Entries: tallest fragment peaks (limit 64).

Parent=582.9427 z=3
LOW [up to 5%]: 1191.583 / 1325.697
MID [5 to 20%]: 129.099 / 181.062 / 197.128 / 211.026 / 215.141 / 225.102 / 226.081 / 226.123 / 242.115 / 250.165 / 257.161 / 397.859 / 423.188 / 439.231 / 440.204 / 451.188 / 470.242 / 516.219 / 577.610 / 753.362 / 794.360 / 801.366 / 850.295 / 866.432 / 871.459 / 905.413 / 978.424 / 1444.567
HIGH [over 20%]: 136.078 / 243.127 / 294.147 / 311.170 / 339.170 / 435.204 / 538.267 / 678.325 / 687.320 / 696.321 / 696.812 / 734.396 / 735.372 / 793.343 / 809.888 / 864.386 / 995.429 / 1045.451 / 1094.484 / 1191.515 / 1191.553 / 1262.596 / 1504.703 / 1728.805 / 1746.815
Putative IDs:
1) QNLEAPVMADKDC(+57.02)QK: confident, 99%
Formula: C71H119N21O26S2
Cleavages seen: 11 of 14
From protein: Serine protease 37 (A0A8D0UNJ0)
Position in protein: 151-165
Taxon: Sus scrofa
Peak labels:
m/z 197.128: int. PV
m/z 225.102: b2-H2O
m/z 226.081: b2-NH3
m/z 257.161: y2-H2O
m/z 339.170: b3-NH3
m/z 435.204: y3
m/z 538.267: b5-H2O
m/z 678.325: y5
m/z 687.320: y12-H2O^2
m/z 696.321: y12^2
m/z 734.396: b7-H2O
m/z 735.372: b7-NH3
m/z 793.343: y6
m/z 801.366: y14-NH3^2
m/z 809.888: y14^2
m/z 864.386: y7
m/z 995.429: y8
m/z 1094.484: y9
m/z 1191.553: y10
m/z 1262.596: y11
m/z 1504.703: y13
m/z 1746.815: parent

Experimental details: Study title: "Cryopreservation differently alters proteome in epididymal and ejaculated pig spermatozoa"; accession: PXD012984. The sample originates from Sus scrofa domesticus. Experimental condition: material: spermatozoa. Protease used: trypsin. Measurements were performed with TripleTOF 5600 as the instrument.